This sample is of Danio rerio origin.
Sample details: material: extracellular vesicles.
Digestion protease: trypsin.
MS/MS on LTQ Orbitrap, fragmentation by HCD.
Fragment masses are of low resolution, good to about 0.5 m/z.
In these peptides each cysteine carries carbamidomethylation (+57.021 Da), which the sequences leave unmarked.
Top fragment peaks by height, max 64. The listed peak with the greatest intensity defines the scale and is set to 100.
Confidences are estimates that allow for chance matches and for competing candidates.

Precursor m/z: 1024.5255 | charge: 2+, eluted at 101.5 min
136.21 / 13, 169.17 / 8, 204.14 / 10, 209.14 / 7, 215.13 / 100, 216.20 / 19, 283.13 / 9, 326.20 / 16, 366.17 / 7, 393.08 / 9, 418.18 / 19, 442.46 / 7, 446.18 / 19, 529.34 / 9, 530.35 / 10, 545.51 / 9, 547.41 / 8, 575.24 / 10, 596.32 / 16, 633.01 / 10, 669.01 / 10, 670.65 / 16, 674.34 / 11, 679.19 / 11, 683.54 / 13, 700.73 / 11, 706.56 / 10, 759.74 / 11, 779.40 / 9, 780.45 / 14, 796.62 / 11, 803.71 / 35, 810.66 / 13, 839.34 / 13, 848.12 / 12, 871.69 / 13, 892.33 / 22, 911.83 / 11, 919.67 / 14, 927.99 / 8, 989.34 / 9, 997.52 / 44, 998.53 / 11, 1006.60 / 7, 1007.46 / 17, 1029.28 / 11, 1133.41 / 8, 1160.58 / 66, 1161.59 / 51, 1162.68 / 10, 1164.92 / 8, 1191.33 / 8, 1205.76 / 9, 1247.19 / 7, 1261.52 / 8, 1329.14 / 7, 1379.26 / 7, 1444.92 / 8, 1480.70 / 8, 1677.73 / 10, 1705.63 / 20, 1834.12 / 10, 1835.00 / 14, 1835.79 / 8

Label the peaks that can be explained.
136.21,immonium Y
215.13,y(2)
326.20,y(3)-H2O
442.46,b(4)
529.34,b(5)
803.71,b(15)++
997.52,b(10)
998.53,b(10) iso1
1160.58,b(11)
1161.59,b(11) iso1
1444.92,y(13)-H2O
1834.12,b(17)
1835.00,y(17)

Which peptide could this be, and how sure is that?
GRLDSGQLGLYPANYVEPV (confidence 99%)

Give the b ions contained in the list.
b4, b5, b10, b11, b15 and b17.

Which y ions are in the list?
y2 and y17.

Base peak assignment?
What appears at m/z 215.13 is y(2), namely the last 2 residues (PV), charge 1+.

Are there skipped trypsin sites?
1 altogether: after R2.